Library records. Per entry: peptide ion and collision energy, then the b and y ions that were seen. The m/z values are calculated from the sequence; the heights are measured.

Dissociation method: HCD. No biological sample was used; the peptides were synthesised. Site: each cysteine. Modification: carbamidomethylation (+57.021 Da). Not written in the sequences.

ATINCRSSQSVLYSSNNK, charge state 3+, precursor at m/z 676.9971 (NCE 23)
712.326=1.00 y6+
825.410=1.00 y7+
872.408=0.62 y15++
549.263=0.50 y5+
928.950=0.50 y16++
553.256=0.38 b10++
659.333=0.38 b12++
815.386=0.38 y14++
602.791=0.25 b11++
413.209=0.12 y7++
462.231=0.12 y4+
924.479=0.12 y8+
1011.511=0.12 y9+
1204.574=0.12 b11+

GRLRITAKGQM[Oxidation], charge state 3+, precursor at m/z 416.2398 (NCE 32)
541.333=1.00 b10++
166.053=0.86 y1+
384.746=0.75 b7++
448.793=0.62 b8++
477.304=0.49 b9++
242.161=0.27 b4++
214.130=0.11 b2+
768.484=0.11 b7+
327.214=0.10 b3+
349.227=0.10 b6++
517.295=0.06 y9++
483.315=0.05 b4+
550.265=0.03 y5+
651.313=0.03 y6+
953.600=0.03 b9+
294.112=0.02 y2+

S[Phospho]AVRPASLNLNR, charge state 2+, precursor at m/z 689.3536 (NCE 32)
605.854=1.00 y11++
884.495=0.85 y8+
175.119=0.21 y1+
520.802=0.16 y9++
570.336=0.13 y10++
442.751=0.08 y8++
494.212=0.06 b4+
716.405=0.05 y6+
787.442=0.04 y7+
516.289=0.03 y4+
289.162=0.02 y2+
402.246=0.02 y3+
629.373=0.02 y5+
976.461=0.02 b9+
1203.588=0.02 b11+

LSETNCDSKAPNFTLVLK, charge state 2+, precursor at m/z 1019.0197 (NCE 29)
931.561=1.00 y8+
260.197=0.65 y2+
1106.478=0.65 b10+
1002.598=0.63 y9+
359.265=0.45 y3+
854.440=0.33 y15++
783.349=0.29 b14++
1217.725=0.29 y11+
147.113=0.26 y1+
918.962=0.25 y16++
472.349=0.23 y4+
1332.752=0.20 y12+
803.917=0.19 y14++
820.314=0.18 b7+
839.891=0.18 b15++
1035.441=0.18 b9+
1130.693=0.18 y10+
962.478=0.16 y17++
573.397=0.15 y5+
545.257=0.12 b5+
746.895=0.12 y13++
907.346=0.11 b8+
1492.783=0.11 y13+
705.287=0.10 b6+
431.214=0.09 b4+
201.123=0.08 b2+
732.825=0.08 b13++
1464.642=0.08 b13+
1777.843=0.08 b16+
889.425=0.07 b16++
1606.826=0.07 y14+
1678.774=0.07 b15+
1317.574=0.06 b12+
330.166=0.05 b3+
720.465=0.05 y6+
834.508=0.04 y7+
945.967=0.04 b17++

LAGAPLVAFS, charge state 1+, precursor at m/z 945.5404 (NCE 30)
633.361=1.00 y6+
622.392=0.88 b7+
523.324=0.70 b6+
410.240=0.65 b5+
313.187=0.50 b4+
242.150=0.42 b3+
693.429=0.41 b8+
253.118=0.18 y2+
423.224=0.15 y4+
840.498=0.09 b9+
185.128=0.07 b2+

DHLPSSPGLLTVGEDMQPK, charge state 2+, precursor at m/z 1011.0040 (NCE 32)
253.093=1.00 b2+
366.177=0.73 b3+
1655.831=0.24 y16+
244.166=0.18 y2+
1384.714=0.16 y13+
804.356=0.12 y7+
1004.472=0.08 y9+
503.265=0.06 y4+
1117.556=0.06 y10+
903.424=0.05 y8+
618.292=0.03 y5+
637.294=0.03 b6+
828.419=0.03 y16++
904.452=0.03 b9+
1118.584=0.03 b11+
1471.746=0.03 y14+
147.113=0.02 y1+
692.861=0.02 y13++
884.961=0.02 y17++
1017.536=0.02 b10+
1287.661=0.02 y12+
1558.778=0.02 y15+
1768.915=0.02 y17+
372.224=0.01 y3+
1217.652=0.01 b12+
1230.640=0.01 y11+
1518.743=0.01 b15+
1777.843=0.01 b17+

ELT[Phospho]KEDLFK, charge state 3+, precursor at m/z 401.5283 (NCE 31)
147.113=1.00 y1+
294.181=0.99 y2+
407.265=0.36 y3+
390.219=0.27 y6++
522.292=0.27 y4+
651.335=0.25 y5+
204.136=0.20 y3++
779.430=0.12 y6+